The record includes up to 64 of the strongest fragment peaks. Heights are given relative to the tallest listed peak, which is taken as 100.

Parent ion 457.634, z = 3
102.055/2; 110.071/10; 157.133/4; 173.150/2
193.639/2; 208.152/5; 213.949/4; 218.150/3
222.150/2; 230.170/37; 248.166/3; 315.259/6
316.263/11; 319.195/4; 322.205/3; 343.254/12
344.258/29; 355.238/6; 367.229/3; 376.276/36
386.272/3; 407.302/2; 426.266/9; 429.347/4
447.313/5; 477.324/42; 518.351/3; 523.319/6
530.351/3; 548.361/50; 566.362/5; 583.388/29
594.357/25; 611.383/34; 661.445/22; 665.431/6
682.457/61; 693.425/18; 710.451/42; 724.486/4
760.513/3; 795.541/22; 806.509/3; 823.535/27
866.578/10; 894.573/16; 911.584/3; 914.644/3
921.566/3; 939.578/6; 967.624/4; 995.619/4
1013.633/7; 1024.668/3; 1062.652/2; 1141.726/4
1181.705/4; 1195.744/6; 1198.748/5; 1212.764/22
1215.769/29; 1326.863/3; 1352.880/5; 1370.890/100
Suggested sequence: [TMT6plex]-RGPAVLATK[TMT6plex] - 99%
Mods: a TMT 6/10/11-plex tag on the N-terminus and a TMT 6/10/11-plex tag on K9; Molecular formula: C56[13C]8H113N15[15N]2O15; Bonds covered: 7 of 8; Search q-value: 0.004; Cleavage: one end was not made by the enzyme
Identified fragments: 193.639 [b1^2+], 222.150 [b2^2+], 230.170 [cleaved tag], 376.276 [y1], 386.272 [b1], 426.266 [b2-NH3], 477.324 [y2], 523.319 [b3-NH3], 530.351 [y3-H2O], 548.361 [y3], 583.388 [a4], 594.357 [b4-NH3], 611.383 [b4], 661.445 [y4], 682.457 [a5], 693.425 [b5-NH3], 710.451 [b5], 760.513 [y5], 795.541 [a6], 806.509 [b6-NH3], 823.535 [b6], 866.578 [a7], 894.573 [b7], 911.584 [y7-NH3], 967.624 [a8], 995.619 [b8], 1370.890 [precursor]

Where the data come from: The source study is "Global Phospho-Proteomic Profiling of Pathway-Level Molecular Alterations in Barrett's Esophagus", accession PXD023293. organism=Homo sapiens. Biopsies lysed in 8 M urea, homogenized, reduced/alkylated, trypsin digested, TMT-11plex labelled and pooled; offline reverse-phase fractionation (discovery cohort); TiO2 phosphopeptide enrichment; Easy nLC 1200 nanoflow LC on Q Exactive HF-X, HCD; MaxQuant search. Sample conditions: material: esophageal biopsy; multiplexed: Barrett's esophagus, paired adjacent normal and non-Barrett's control biopsies. Proteins were subjected to digestion with trypsin. Instrument for these spectra: Q Exactive HF-X. Processing: isotope clusters collapsed and converted to charge 1; other peaks left as measured.